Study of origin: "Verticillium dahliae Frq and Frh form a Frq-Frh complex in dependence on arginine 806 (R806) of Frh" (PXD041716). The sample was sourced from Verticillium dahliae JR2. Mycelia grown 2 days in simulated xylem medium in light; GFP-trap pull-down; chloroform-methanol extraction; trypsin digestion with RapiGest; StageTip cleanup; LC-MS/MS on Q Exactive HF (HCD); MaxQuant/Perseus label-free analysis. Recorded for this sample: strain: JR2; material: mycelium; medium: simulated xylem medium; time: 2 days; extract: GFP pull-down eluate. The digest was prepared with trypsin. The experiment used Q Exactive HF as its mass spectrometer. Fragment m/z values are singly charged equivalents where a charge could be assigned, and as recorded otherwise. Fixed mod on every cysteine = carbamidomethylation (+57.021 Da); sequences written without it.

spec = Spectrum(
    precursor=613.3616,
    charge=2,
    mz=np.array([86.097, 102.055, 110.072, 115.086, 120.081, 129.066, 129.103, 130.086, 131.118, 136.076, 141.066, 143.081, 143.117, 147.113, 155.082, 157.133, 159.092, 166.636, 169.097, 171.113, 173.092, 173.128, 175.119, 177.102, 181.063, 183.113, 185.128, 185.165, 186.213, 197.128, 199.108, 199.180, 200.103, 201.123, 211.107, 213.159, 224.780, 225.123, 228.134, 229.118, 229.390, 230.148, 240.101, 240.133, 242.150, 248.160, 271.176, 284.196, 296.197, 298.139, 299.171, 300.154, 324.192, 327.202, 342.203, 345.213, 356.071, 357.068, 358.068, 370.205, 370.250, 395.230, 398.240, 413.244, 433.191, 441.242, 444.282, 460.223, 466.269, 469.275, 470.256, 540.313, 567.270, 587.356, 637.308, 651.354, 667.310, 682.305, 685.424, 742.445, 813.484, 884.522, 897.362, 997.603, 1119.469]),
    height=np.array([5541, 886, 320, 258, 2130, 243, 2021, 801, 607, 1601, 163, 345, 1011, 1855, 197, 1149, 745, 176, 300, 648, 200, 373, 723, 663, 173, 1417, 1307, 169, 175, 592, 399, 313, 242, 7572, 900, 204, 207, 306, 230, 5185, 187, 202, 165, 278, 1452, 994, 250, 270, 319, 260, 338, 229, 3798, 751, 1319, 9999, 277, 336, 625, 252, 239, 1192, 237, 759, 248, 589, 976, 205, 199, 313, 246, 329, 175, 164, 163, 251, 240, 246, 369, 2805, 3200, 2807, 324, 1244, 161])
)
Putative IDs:
* EVLAAGAGLVPTK (high, 99%)
Formula: C55H96N14O17 | Precursor error: +0.7 ppm | Residues whose order the peaks leave open: E1-V2, A7-L9
Fragment matches: 86.097 = imm L/I, 102.055 = a(1), 115.086 = internal-AA-CO, 129.066 = internal-AG, 129.103 = y(1)-H2O, 130.086 = y(1)-NH3, 143.081 = internal-AA, 143.117 = internal-GL-CO, 147.113 = y(1), 157.133 = internal-LA-CO, 171.113 = internal-GL, 185.128 = internal-LA, 185.165 = internal-VL-CO, 197.128 = internal-VP, 199.108 = internal-PT, 200.103 = internal-AAG, 201.123 = a(2), 211.107 = b(2)-H2O, 213.159 = internal-VL, 229.118 = b(2), 230.148 = y(2)-H2O, 242.150 = internal-AGL, 248.160 = y(2), 284.196 = internal-VLA, 299.171 = internal-GAGL, 324.192 = b(3)-H2O, 327.202 = y(3)-H2O, 342.203 = b(3), 345.213 = y(3), 395.230 = b(4)-H2O, 398.240 = y(9)-H2O(2+), 413.244 = b(4), 444.282 = y(4), 466.269 = b(5)-H2O, 685.424 = y(7), 742.445 = y(8), 813.484 = y(9), 884.522 = y(10), 997.603 = y(11)